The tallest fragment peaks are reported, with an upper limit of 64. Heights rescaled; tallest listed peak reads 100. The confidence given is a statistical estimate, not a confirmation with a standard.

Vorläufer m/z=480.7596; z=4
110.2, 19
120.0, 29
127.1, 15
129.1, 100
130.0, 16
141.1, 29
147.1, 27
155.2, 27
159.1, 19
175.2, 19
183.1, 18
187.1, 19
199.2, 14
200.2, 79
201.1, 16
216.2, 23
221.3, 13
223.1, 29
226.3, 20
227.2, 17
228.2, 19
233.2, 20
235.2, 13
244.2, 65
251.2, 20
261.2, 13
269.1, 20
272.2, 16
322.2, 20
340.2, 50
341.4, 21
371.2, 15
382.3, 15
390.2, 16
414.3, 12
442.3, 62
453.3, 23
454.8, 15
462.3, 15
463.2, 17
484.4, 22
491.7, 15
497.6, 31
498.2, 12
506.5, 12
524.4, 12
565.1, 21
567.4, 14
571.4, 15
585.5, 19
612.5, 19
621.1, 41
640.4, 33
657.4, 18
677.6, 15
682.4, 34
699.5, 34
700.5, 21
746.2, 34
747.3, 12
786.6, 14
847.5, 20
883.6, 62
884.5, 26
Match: NIAMHIAASKPEYLHPK
Estimated probability: 0.99
Mods: none
Formula: C87H138N24O23S
Monoisotopic mass: 1919.0087 Da
Intensity explained: 42%
Cleavages seen: 11 of 16
From protein: Elongation factor Ts (tsf, P57326)
Protein positions: 169-185
Peak labels:
110.2, 19 imm. H
120.0, 29 unassigned
127.1, 15 unassigned
129.1, 100 y1-H2O
130.0, 16 unassigned
141.1, 29 unassigned
147.1, 27 y1
155.2, 27 unassigned
159.1, 19 unassigned
175.2, 19 unassigned
183.1, 18 unassigned
187.1, 19 unassigned
199.2, 14 unassigned
200.2, 79 a2
201.1, 16 unassigned
216.2, 23 unassigned
221.3, 13 unassigned
223.1, 29 unassigned
226.3, 20 unassigned
227.2, 17 unassigned
228.2, 19 b2
233.2, 20 unassigned
235.2, 13 unassigned
244.2, 65 y2
251.2, 20 unassigned
261.2, 13 unassigned
269.1, 20 unassigned
272.2, 16 unassigned
322.2, 20 unassigned
340.2, 50 unassigned
341.4, 21 unassigned
371.2, 15 unassigned
382.3, 15 unassigned
390.2, 16 unassigned
414.3, 12 unassigned
442.3, 62 y7 2+
453.3, 23 unassigned
454.8, 15 unassigned
462.3, 15 unassigned
463.2, 17 unassigned
484.4, 22 unassigned
491.7, 15 unassigned
497.6, 31 y13 3+ or y8-H2O 2+
498.2, 12 unassigned
506.5, 12 y8 2+
524.4, 12 unassigned
565.1, 21 unassigned
567.4, 14 b5
571.4, 15 unassigned
585.5, 19 y10 2+
612.5, 19 unassigned
621.1, 41 y11 2+
640.4, 33 unassigned
657.4, 18 y5
677.6, 15 y12 2+
682.4, 34 unassigned
699.5, 34 unassigned
700.5, 21 unassigned
746.2, 34 y13 2+
747.3, 12 unassigned
786.6, 14 y6
847.5, 20 unassigned
883.6, 62 y7
884.5, 26 y7 isotope

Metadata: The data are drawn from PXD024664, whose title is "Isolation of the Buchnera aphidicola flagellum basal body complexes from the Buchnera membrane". The biological source of the sample is Buchnera aphidicola str. APS (Acyrthosiphon pisum). The digestion used trypsin. Source instrument: Orbitrap Fusion. Expect fragment mass errors of up to 0.5 m/z.